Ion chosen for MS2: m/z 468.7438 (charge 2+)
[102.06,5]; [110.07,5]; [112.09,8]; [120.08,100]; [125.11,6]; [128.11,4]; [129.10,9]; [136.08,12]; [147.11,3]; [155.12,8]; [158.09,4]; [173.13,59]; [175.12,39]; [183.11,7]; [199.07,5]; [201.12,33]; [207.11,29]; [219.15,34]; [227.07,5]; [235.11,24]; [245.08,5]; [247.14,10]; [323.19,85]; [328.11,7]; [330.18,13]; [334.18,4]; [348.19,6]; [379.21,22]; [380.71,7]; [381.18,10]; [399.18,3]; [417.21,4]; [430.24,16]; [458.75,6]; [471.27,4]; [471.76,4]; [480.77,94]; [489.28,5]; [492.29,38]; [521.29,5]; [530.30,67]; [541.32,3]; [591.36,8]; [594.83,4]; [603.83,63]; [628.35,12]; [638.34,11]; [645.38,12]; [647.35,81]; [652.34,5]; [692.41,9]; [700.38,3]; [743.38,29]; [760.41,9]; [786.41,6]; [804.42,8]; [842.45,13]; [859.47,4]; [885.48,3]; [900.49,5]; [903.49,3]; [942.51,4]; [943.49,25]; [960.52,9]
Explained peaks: y1 +R (175.12), y3 +GF (379.21), y4 +L (492.29), y5 +V (591.36), y6 +T (692.41), b2 +ED (245.08), y1-NH3 (158.09), b2-H2O (227.07), b3-H2O (328.11), a1 (102.06), imm(R-NH3) (112.09), imm(F) (120.08)
Matches:
1. EDTVLGFR, confident, 99%
Elemental formula: C41H65N11O14
Theoretical neutral mass: 935.4712 Da
Intensity explained: 22%
Bond coverage: 5 of 7
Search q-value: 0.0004
Measured neutral mass: 935.473 Da
Apparently also in the isolation window: LSFVTVDSNLRR [z=3] - b2 (201.12), b3 (348.19), y5 (645.38), y6 (760.41), y7 (859.47), y8 (960.52)

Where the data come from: Enzymatic digestion was performed using trypsin. Instrument for these spectra: Q Exactive HF-X.